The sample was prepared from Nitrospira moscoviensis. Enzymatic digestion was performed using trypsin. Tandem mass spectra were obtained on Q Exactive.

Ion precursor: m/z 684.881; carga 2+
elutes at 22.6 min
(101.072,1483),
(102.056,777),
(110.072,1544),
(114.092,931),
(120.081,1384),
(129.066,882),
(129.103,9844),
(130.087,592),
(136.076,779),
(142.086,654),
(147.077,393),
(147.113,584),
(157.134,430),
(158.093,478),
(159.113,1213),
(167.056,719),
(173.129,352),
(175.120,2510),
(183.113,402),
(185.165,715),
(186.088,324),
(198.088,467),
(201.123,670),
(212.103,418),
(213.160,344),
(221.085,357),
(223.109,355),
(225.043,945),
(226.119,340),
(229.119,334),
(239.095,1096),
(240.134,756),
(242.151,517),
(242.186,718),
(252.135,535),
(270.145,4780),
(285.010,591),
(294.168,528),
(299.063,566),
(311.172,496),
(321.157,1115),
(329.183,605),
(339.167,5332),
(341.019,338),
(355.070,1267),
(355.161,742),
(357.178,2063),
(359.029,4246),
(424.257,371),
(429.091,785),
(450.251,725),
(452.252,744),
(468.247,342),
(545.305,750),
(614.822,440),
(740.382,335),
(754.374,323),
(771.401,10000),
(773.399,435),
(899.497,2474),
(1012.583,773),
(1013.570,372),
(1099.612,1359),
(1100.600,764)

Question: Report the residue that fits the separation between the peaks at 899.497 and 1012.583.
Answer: Subtraction gives 113.086, which matches the residue mass of leucine or isoleucine (L/I) (113.084).

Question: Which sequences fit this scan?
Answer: [Formyl]-IQSLKPEQIER, 90%

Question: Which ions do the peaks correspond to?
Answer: 101.072 [imm Q]; 102.056 [imm E]; 114.092 [a1]; 142.086 [b1]; 158.093 [y1-NH3]; 173.129 [internal SL-CO]; 175.120 [y1]; 183.113 [internal SL-H2O]; 201.123 [internal SL]; 242.151 [a2]; 242.186 [internal LK]; 252.135 [b2-H2O]; 270.145 [b2]; 329.183 [a3]; 339.167 [b3-H2O]; 355.161 [internal PEQ]; 357.178 [b3]; 450.251 [y7^2]; 452.252 [b4-H2O]; 468.247 [b8-NH3^2]; 545.305 [y4]; 754.374 [y6-NH3]; 771.401 [y6]; 899.497 [y7]; 1012.583 [y8]; 1099.612 [y9]

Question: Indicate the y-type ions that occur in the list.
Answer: y1, y4, y6, y7, y8 and y9.

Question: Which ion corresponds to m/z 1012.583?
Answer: The identity of the m/z 1012.583 peak is y8: the last 8 residues (LKPEQIER), charge 1+.